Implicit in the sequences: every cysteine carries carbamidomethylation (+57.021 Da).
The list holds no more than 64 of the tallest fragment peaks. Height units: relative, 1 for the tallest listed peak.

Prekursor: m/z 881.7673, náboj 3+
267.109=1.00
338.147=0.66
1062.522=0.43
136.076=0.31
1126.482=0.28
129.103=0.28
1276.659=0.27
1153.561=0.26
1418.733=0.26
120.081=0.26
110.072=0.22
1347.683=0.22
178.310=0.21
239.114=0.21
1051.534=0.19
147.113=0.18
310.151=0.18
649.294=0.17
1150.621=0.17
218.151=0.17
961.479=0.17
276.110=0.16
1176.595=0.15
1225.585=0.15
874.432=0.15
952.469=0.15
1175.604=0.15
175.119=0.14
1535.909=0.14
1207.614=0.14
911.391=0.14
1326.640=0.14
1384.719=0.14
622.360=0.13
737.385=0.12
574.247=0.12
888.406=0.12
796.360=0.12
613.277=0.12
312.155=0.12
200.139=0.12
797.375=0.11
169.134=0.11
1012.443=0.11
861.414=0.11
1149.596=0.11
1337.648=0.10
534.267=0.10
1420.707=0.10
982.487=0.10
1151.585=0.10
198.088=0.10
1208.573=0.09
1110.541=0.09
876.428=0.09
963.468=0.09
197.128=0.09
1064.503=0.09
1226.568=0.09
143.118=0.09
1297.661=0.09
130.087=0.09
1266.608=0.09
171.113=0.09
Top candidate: [Formyl]-THAPVDFDTNVAATITSHDAGYIAK
ID confidence: 0.90
Chemical formula: C116H175N31O40
Calculated mass: 2642.2613 Da
Mass error: +7.1 ppm
Intensity explained: 67%
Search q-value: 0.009
Precursor neutral mass: 2642.280 Da
Order taken from the database: T1-H2, P4-V5, A20-I23
What each peak is:
m/z 147.113: y1
m/z 218.151: y2
m/z 622.360: y6
m/z 737.385: y7
m/z 874.432: y8
m/z 961.479: y9
m/z 1062.522: y10
m/z 1175.604: y11
m/z 1276.659: y12
m/z 1347.683: y13
m/z 1418.733: y14
m/z 1153.561: y22++
m/z 267.109: b2
m/z 338.147: b3
m/z 534.267: b5
m/z 649.294: b6
m/z 796.360: b7
m/z 911.391: b8
m/z 1012.443: b9
m/z 1126.482: b10
m/z 613.277: b11++
m/z 129.103: y1-H2O
m/z 130.087: y1-NH3
m/z 200.139: y2-H2O
m/z 876.428: b17-H2O++
m/z 239.114: a2
m/z 310.151: a3
m/z 143.118: int VA-CO
m/z 169.134: int PV-CO
m/z 171.113: int VA
m/z 197.128: int PV
m/z 312.155: int PVD
m/z 110.072: H immonium
m/z 120.081: F immonium
m/z 136.076: Y immonium

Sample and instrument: The proteins were cleaved with trypsin. Note that the data were acquired on Orbitrap Fusion Lumos with HCD fragmentation.